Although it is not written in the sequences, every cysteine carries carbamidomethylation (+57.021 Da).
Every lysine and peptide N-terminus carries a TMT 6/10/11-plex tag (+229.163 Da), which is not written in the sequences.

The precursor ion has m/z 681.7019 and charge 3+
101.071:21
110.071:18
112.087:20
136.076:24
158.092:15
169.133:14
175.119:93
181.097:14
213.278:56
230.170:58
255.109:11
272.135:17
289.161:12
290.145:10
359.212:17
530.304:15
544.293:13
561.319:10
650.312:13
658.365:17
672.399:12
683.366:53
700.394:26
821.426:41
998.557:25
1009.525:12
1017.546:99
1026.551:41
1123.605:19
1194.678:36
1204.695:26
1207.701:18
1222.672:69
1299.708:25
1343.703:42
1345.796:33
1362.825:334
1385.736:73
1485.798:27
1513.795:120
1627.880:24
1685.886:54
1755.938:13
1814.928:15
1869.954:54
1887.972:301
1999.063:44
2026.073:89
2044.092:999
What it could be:
#1 EGQRPTQPVYQIQNR - confident, 99%
Modifications: only the fixed ones | Formula: C85[13C]4H144N27[15N]O27 | Error: -1.1 ppm | Matched intensity: 32% | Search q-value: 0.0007 | From protein: Nonsense-mediated mRNA decay factor SMG9 (SMG9, Q9H0W8) | Organism: Homo sapiens
Interpreted peaks: Q immonium 101.071; R-NH3 immonium 112.087; Y immonium 136.076; y1-NH3+ 158.092; y1+ 175.119; cleaved tag 230.170; y2-NH3+ 272.135; y2+ 289.161; b1+ 359.212; y4+ 530.304; b3+ 544.293; y5+ 658.365; a4+ 672.399; b4-NH3+ 683.366; b4+ 700.394; y6+ 821.426; a7+ 998.557; b7-NH3+ 1009.525; y8+ 1017.546; b7+ 1026.551; b8+ 1123.605; a9+ 1194.678; b9+ 1222.672; y11+ 1343.703; b10+ 1385.736; a11+ 1485.798; b11+ 1513.795

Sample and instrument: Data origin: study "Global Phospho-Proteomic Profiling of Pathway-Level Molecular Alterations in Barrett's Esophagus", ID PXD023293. Source organism: Homo sapiens. Pilot study mapping proteome and phosphoproteome changes in Barrett's esophagus lesions versus paired adjacent normal squamous tissue and biopsies from non-Barrett's patients. Two cohorts of ten biopsies each (discovery, deeply fractionated; validation, shallow) were TMT-multiplexed, with phosphopeptide enrichment. Sample conditions: material: esophageal biopsy; multiplexed: Barrett's esophagus, paired adjacent normal and non-Barrett's control biopsies. The digest was prepared with trypsin. What were the spectra measured on? Q Exactive HF-X. Fragments with a clear isotope pattern were recalculated as singly charged ions.